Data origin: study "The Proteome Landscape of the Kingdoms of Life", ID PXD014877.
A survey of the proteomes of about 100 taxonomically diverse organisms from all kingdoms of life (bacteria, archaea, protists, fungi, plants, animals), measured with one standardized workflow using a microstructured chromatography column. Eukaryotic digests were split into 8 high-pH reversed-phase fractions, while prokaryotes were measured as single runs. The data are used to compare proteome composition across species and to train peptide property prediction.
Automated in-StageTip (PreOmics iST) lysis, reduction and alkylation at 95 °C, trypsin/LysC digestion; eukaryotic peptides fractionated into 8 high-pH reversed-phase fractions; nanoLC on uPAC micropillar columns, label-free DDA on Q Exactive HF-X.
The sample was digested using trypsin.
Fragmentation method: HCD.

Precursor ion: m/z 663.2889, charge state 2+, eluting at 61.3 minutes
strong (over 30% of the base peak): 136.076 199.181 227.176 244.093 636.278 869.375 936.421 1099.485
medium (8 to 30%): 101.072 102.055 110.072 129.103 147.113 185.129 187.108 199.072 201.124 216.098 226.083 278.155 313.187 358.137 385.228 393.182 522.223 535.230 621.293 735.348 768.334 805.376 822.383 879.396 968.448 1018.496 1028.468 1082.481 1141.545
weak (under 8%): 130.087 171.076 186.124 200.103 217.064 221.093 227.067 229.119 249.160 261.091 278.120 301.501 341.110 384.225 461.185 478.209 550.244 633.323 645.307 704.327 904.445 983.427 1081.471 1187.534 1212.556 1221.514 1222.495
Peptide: NENVTM(+15.99)VEDMK
Estimated probability: 0.99
Mods: oxidation on M6
Elemental formula: C52H88N14O22S2
Precursor error: -0.5 ppm
Species: Gallus gallus
Neutral mass: 1324.563 Da
Labelled peaks: {"Imm-E": 102.055, "y1-H2O": 129.103, "y1-NH3": 130.087, "y1": 147.113, "a2": 216.098, "b2-H2O": 226.083, "b2-NH3": 227.067, "b2": 244.093, "y2": 278.155, "b3-NH3": 341.110, "b3": 358.137, "y3": 393.182, "y4": 522.223, "y5": 621.293, "y6-CH4SO": 704.327, "y6": 768.334, "y7-CH4SO": 805.376, "y7": 869.375, "y8-CH4SO": 904.445, "y8": 968.448, "y9-CH4SO": 1018.496, "y9": 1082.481}